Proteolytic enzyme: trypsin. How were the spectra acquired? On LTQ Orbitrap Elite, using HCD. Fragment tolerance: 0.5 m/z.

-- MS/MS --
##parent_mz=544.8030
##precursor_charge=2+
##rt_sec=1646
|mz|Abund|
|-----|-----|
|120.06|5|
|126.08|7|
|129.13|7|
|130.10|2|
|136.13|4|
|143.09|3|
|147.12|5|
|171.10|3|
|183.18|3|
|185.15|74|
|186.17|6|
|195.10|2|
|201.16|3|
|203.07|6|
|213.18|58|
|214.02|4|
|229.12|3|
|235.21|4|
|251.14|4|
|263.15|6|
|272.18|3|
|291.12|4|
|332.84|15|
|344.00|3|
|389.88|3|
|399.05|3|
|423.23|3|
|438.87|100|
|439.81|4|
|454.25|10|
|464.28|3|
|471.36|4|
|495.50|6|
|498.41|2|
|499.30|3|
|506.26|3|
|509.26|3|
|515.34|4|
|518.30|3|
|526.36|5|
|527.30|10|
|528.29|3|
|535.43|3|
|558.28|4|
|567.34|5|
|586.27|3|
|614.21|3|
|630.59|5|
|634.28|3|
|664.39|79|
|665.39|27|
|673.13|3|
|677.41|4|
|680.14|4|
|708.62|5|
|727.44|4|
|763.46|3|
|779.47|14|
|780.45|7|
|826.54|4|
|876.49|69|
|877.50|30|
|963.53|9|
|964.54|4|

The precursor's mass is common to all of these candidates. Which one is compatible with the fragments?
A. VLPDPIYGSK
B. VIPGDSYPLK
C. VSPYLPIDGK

The peptide is VLPDPIYGSK (A).

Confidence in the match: 99%
Fragment ions:
129.13	y1-H2O
136.13	immonium Y
147.12	y1
185.15	a2
195.10	b2-H2O
213.18	b2
291.12	y3
332.84	y6++
438.87	y8++
454.25	y4
567.34	y5
664.39	y6
665.39	y6 isotope
779.47	y7
876.49	y8
877.50	y8 isotope